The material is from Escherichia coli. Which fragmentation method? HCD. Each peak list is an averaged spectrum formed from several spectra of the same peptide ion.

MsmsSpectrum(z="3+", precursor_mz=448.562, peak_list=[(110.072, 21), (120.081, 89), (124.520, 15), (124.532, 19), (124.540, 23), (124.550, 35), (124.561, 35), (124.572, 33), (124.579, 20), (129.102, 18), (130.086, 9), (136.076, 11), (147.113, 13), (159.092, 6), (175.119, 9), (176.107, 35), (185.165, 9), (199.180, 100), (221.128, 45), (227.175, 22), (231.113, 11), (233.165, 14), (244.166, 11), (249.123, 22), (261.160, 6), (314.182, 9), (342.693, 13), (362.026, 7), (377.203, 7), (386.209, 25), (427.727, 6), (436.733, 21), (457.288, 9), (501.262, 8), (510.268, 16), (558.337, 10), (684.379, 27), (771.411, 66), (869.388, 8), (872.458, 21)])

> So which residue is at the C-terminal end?
Lysine (K)

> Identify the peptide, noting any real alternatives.
IIFTSGS(ph)TGRPK
ID confidence: probable, 95%
Not ruled out: none in contention

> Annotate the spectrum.
a2 199.18, immonium F 120.08, y8-H3PO4 771.41, internal-FT-CO 221.13, y7-H3PO4 684.38, y8-H3PO4^2 386.21, internal-FT 249.12, b2 227.18, y9-H3PO4 872.46, y9-H3PO4^2 436.73, y1-H2O 129.10, y10-H3PO4^2 510.27, internal-IF-CO 233.17, y1 147.11, y7-H3PO4^2 342.69, internal-FT-H2O 231.11, y2 244.17, y5 558.34, y6-H3PO4^2 314.18, y4 457.29, y1-NH3 130.09, y8 869.39, internal-IF 261.16

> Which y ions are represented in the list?
y1, y2, y4, y5 and y8.

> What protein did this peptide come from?
Enterobactin synthase component F (entF, P11454), residues 600 to 611.

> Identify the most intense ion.
What appears at m/z 199.180 is a2, namely the first 2 residues (II), charge 1+, minus CO.